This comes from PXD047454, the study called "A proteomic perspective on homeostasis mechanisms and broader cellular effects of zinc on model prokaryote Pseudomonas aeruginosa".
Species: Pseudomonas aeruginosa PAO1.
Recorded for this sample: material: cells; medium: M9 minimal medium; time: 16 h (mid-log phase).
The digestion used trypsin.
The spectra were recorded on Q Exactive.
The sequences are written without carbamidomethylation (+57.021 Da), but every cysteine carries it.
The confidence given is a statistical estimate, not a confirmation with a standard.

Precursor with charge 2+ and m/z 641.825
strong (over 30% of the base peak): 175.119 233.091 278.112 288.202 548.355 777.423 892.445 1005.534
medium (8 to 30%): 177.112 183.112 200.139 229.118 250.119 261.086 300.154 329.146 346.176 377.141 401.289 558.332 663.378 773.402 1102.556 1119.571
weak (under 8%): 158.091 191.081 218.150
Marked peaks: 175.12 is y1, 288.20 is y2, 401.29 is y3, 548.36 is y4, 663.38 is y5, 777.42 is y6, 892.45 is y7, 1005.53 is y8, 1119.57 is y9, 278.11 is b2, 158.09 is y1-NH3, 1102.56 is y9-NH3, 261.09 is b2-NH3, 250.12 is a2, 229.12 is int. LD, 377.14 is int. NDF
First choice: YNLDNDFIIR (prob. 99%)
Modified residues: none | Elemental formula: C58H87N15O18 | Theoretical neutral mass: 1281.6354 Da | Cleavages seen: 9 of 9 | Protein match: SSD domain-containing protein (PA3079, Q9HZC9) | Residues: 466-475 | Observed mass: 1281.635 Da